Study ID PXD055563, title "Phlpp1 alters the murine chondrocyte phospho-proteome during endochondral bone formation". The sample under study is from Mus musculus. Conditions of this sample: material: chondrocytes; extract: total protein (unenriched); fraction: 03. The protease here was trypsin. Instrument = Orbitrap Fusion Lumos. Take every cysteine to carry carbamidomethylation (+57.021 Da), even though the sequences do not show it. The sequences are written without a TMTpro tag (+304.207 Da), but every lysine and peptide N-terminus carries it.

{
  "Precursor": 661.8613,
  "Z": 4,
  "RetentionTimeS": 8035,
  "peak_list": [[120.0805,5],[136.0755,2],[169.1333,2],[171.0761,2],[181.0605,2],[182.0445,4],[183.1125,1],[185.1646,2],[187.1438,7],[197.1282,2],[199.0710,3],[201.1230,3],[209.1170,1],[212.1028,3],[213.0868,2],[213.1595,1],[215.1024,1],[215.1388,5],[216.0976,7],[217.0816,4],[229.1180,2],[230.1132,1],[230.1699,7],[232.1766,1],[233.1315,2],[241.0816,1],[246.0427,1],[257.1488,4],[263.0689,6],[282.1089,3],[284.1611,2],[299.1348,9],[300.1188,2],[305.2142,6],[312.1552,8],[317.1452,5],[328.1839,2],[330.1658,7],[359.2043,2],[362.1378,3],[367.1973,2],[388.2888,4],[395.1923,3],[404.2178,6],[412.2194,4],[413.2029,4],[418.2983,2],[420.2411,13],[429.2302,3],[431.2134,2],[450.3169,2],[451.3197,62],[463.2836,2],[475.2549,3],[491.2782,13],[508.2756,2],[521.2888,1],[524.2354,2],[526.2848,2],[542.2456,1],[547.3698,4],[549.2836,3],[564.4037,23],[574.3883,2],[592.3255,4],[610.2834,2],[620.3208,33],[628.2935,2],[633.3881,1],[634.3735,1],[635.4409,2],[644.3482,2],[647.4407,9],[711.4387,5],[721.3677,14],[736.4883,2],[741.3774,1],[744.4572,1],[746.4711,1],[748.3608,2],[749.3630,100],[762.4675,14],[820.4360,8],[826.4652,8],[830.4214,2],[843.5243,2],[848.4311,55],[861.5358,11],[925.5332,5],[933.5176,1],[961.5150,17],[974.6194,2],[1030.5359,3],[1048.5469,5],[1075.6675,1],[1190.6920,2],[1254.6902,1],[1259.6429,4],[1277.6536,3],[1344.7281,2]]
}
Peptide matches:
1. DAEEVISQTIDTIVDM(+15.99)IK [confident]
PTMs: oxidation on M16; Backbone bonds with an ion: 14 of 17; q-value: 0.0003; Source protein: Collagen alpha-1(VI) chain (Col6a1, Q04857); Protein positions: 222-239; Residues the ladder does not order: Q8-T9, D11-I13
Fragment annotation: 451.32: y1, 564.40: y2, 711.44: y3, 826.47: y4, 925.53: y5, 1254.69: y8, 420.24: b1, 491.28: b2, 620.32: b3, 749.36: b4, 848.43: b5, 961.52: b6, 1048.55: b7, 1277.65: b9, 647.44: y3-CH4SO, 762.47: y4-CH4SO, 861.54: y5-CH4SO, 974.62: y6-CH4SO, 1075.67: y7-CH4SO, 1190.69: y8-CH4SO, 830.42: b5-H2O, 1030.54: b7-H2O, 1259.64: b9-H2O, 463.28: a2, 592.33: a3, 721.37: a4, 820.44: a5, 933.52: a6, 183.11: internal IS-H2O, 185.16: internal VI-CO, 187.14: internal TI-CO, 197.13: internal TI-H2O, 199.07: internal DT-H2O, 201.12: internal IS, 212.10: internal QT-H2O, 213.16: internal VI, 215.10: internal VD, 215.14: internal TI, 216.10: internal SQ, 217.08: internal DT, 229.12: internal EV, 230.11: internal QT, 263.07: internal DM(+15.99), 299.13: internal SQT-H2O, 312.16: internal TID-H2O, 317.15: internal SQT, 328.18: internal IVD, 330.17: internal TID, 362.14: internal VDM(+15.99), 431.21: internal TIDT, 305.21: cleaved tag